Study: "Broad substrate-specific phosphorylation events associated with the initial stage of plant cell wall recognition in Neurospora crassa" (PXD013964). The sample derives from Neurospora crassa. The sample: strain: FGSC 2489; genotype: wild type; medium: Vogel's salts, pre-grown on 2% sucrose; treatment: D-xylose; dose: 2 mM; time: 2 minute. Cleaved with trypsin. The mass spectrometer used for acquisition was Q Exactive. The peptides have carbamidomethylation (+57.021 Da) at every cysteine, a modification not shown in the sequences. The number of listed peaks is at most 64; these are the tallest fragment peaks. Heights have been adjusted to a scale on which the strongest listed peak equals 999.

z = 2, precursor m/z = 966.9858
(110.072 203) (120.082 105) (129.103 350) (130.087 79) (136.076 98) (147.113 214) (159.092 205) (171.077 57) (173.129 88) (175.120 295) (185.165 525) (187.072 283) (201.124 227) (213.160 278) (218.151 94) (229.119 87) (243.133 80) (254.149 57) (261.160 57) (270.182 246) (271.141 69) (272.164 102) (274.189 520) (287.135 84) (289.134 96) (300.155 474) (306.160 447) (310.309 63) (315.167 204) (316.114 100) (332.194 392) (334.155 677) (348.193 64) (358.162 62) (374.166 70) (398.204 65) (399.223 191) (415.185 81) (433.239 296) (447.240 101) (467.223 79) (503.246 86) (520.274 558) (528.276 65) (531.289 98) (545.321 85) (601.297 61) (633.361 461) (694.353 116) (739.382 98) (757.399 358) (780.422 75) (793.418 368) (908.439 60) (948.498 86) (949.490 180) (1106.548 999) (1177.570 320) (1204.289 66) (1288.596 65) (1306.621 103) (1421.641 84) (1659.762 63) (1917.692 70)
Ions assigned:
* 175.120 = y(1)+
* 531.289 = y(5)+
* 694.353 = y(6)+
* 793.418 = y(7)+
* 908.439 = y(8)+
* 1106.548 = y(10)+
* 1177.570 = y(11)+
* 1306.621 = y(12)+
* 1421.641 = y(13)+
* 213.160 = b(2)+
* 270.182 = b(3)+
* 399.223 = b(4)+
* 1288.596 = y(12)-H2O+
* 185.165 = a(2)+
* 300.155 = int LGE
* 316.114 = int DEA
* 358.162 = int ELD
* 415.185 = int GELD
* 136.076 = immonium Y
Best match: VLGELDEAPTDVYGTTPR [99%]
Modifications: none; Theoretical neutral mass: 1931.9476 Da; Explained intensity: 37%; Bonds covered: 12 of 17; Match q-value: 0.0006; Organism: Neurospora crassa; Measured neutral mass: 1931.957 Da; Order taken from the database: V1-L2, P9-T10, G14-P17